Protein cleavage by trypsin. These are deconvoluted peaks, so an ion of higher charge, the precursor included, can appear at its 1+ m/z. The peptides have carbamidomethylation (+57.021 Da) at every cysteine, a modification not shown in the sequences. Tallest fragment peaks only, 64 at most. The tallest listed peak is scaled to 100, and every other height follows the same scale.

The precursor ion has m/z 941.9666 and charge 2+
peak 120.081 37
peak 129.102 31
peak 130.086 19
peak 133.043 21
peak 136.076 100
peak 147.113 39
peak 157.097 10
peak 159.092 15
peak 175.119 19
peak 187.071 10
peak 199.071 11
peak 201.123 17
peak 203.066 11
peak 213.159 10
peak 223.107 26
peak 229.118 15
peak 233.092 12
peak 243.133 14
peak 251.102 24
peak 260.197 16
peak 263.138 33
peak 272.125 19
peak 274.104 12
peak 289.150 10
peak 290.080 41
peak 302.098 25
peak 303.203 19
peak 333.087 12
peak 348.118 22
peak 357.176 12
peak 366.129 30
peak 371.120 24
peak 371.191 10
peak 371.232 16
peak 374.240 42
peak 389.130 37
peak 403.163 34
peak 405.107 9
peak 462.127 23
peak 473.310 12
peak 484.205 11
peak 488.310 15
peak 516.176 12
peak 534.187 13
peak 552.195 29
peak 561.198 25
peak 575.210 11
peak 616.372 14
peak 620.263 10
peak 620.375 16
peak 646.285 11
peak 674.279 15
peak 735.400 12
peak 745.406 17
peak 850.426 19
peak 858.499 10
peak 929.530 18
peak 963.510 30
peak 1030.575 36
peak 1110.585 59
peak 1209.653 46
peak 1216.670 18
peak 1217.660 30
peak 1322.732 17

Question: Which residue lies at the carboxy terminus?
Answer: Lysine, symbol K.

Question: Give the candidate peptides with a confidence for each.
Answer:
  VGDCEIVFLN[+0.9840]DFVAGVK: 0.99

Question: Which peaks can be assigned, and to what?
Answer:
imm. F 120.081
a2 129.102
y1-NH3 130.086
imm. C(cam) 133.043
y1 147.113
b2 157.097
b3 272.125
y3 303.203
GDC internal 333.087
y4 374.240
CEI internal 403.163
DCE internal 405.107
GDCE internal 462.127
y5 473.310
b5 561.198
y6 620.375
a6 646.285
b6 674.279
y7 735.400
y8 850.426
y9 963.510
y10 1110.585
y11 1209.653
y12 1322.732

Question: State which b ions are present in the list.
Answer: b2, b3, b5 and b6.

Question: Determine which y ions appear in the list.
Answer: y1, y3, y4, y5, y6, y7, y8, y9, y10, y11 and y12.

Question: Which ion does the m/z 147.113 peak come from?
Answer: What appears at m/z 147.113 is y1, namely the last residue (K), charge 1+.